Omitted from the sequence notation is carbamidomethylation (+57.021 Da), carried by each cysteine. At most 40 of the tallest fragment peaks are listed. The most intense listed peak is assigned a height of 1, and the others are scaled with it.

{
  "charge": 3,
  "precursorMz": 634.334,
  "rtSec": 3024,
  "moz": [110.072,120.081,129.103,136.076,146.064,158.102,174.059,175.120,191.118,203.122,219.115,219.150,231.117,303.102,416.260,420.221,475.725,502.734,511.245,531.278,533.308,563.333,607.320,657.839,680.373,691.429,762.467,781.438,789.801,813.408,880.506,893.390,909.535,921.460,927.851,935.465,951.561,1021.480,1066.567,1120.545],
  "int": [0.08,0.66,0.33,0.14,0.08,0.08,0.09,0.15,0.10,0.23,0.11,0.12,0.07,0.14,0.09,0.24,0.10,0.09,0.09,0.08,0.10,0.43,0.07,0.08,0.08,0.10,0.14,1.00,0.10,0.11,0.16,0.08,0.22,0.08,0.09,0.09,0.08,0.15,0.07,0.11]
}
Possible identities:
  KFKDMNADAVFAFQLR	99%
Calculated mass: 1899.9665 Da
Measured neutral mass: 1899.980 Da
Order taken from the database: K1-F2, K3-A7, F11-A12, Q14-L15
Identified fragments:
  120.081 imm. F
  175.120 y1+
  191.118 internal FA-CO
  219.115 internal FA
  416.260 y3+
  475.725 b8++
  502.734 b9-NH3++
  511.245 b9++
  563.333 y4+
  781.438 y6+
  813.408 y14++
  880.506 y7+
  1021.480 b9+
  1066.567 y9+
  1120.545 b10+

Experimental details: The sample analysed here came from Homo sapiens. Precursors were fragmented using HCD.